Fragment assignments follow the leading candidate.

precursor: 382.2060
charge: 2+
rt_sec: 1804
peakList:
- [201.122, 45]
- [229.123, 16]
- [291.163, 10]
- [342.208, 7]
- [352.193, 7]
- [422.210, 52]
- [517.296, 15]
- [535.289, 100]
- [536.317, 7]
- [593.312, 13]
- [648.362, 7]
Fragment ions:
y3	291.16
y4	422.21
y5	535.29
y6	648.36
b2	229.12
b3	342.21
a2	201.12
Call: DLLMGSK
Match confidence: 99%
Modifications: none
Elemental formula: C32H58N8O11S
Calculated mass: 762.3946 Da
Error: +3.8 ppm
Bond coverage: 4 of 6
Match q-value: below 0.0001
Organism: Mus musculus
Measured neutral mass: 762.397 Da
Order taken from the database: G5-K7

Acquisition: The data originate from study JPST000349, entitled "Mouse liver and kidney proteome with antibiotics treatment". The sample originates from Mus musculus. The study asks how dysbiosis (altered gut flora, for example after antibiotic treatment) changes protein levels in mouse liver and kidney, focusing on drug-metabolizing enzymes and transporters relevant to pharmacokinetics. The digest was prepared with trypsin. Tandem mass spectra were obtained on TripleTOF 5600.